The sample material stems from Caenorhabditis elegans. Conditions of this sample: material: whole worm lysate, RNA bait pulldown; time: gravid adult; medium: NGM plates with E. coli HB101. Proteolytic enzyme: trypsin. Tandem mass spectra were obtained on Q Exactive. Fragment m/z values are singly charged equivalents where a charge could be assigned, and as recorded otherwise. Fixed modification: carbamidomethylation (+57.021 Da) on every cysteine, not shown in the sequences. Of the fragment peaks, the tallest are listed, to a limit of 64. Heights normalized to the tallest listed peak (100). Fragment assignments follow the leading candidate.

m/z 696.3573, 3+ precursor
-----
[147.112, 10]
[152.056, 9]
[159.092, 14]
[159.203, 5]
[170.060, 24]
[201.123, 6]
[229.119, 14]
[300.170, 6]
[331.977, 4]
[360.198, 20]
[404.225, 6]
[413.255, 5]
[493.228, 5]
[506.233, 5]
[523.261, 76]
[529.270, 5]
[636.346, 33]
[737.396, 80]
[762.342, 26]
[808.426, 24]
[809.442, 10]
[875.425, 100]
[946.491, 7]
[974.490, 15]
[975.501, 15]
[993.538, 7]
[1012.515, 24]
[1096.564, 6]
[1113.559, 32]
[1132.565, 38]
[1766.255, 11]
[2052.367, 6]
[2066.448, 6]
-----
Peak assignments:
m/z 360.198: y3
m/z 523.261: y4
m/z 636.346: y5
m/z 737.396: y6
m/z 808.426: y7
m/z 1012.515: y9
m/z 1113.559: y10
m/z 762.342: b6
m/z 875.425: b7
m/z 974.490: b8
m/z 1132.565: b10
m/z 506.233: y4-NH3
m/z 529.270: b9-H2O²⁺
m/z 201.123: int. VT
m/z 975.501: b8 M+1
Possible identities:
1) [+26.0157]-ERYGETLVTGFATIYGQR	70%